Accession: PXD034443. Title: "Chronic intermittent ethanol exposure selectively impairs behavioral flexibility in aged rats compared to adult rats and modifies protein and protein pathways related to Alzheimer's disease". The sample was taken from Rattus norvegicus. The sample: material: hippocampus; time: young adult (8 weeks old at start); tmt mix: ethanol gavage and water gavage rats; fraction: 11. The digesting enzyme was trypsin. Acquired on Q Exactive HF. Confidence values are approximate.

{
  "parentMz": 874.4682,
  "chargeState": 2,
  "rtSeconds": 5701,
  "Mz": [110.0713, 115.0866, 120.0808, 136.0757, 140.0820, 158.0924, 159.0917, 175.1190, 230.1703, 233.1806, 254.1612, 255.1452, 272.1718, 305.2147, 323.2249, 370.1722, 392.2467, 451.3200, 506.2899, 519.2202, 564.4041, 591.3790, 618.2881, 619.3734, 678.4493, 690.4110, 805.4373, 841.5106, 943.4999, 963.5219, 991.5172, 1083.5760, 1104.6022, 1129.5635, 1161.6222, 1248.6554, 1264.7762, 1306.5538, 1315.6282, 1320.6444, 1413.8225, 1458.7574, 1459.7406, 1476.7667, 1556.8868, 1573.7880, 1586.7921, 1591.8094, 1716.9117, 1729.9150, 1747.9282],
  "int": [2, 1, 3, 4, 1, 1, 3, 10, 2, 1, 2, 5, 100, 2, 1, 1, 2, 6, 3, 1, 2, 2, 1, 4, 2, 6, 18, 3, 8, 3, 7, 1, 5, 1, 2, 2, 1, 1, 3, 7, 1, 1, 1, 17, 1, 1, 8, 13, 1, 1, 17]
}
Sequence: (tmtpro)-SNLADWLGSLDPR
Confidence: very high
PTMs: a TMTpro tag on the N-terminus
Monoisotopic mass: 1746.9225 Da
Share of listed intensity explained: 76%
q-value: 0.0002
Species: Rattus norvegicus
Annotated peaks: 158.09 [y1-NH3], 159.09 [imm(W)], 175.12 [y1], 254.16 [y2-H2O], 255.15 [y2-NH3], 272.17 [y2], 305.21 [tag ion], 370.17 [y3-NH3], 392.25 [b1], 506.29 [b2], 591.38 [a3], 619.37 [b3], 690.41 [b4], 805.44 [b5], 943.50 [y8], 963.52 [a6], 991.52 [b6], 1104.60 [b7], 1129.56 [y10], 1161.62 [b8], 1248.66 [b9], 1458.76 [b11-H2O], 1459.74 [b11-NH3], 1476.77 [b11], 1747.93 [precursor]